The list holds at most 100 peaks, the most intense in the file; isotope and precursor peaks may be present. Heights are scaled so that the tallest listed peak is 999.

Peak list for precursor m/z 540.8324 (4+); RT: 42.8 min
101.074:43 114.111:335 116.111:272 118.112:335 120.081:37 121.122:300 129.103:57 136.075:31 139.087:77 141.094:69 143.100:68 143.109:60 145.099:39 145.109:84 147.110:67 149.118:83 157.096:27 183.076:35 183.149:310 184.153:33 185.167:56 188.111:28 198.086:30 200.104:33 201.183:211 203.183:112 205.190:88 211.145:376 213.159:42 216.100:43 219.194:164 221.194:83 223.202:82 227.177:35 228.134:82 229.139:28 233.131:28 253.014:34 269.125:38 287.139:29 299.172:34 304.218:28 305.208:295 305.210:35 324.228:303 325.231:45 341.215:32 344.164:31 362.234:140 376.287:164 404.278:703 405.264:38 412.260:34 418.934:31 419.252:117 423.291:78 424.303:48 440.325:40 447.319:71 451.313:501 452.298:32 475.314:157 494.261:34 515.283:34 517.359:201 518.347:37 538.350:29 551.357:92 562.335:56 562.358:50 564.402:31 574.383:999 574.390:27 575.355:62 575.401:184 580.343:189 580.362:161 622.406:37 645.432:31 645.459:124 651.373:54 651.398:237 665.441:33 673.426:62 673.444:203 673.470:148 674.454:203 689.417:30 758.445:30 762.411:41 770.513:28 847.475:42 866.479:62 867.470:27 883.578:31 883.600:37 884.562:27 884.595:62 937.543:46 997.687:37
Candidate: [iTRAQ8plex]-VLGVPIIVQASQAEK[iTRAQ8plex]
Posterior probability: 99%
Chemical formula: C84[13C]14H170N24[15N]2O27
Theoretical neutral mass: 2159.3139 Da
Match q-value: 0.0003
Protein's organism: Felis catus
Neutral mass: 2159.300 Da
Explained peaks:
mz,ion
451.313,y_1
580.362,y_2
651.398,y_3
866.479,y_5
937.543,y_6
404.278,b_1
517.359,b_2
574.383,b_3
673.444,b_4
770.513,b_5
883.600,b_6
562.358,y_2-H2O
762.411,y_4-NH3
376.287,a_1
645.459,a_4
299.172,internal-VQA
324.228,internal-PII
341.215,internal-IVQ
423.291,internal-VPII
305.210,whole tag
114.111,reporter ion
116.111,reporter ion
118.112,reporter ion
121.122,reporter ion
325.231,internal-PII+i

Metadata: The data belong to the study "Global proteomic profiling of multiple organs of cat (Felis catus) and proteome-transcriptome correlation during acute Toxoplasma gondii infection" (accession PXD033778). The biological material was derived from Felis catus. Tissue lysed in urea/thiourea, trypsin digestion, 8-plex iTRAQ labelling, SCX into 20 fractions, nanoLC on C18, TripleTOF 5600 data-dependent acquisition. The protease used was trypsin. These spectra were measured on TripleTOF 5600.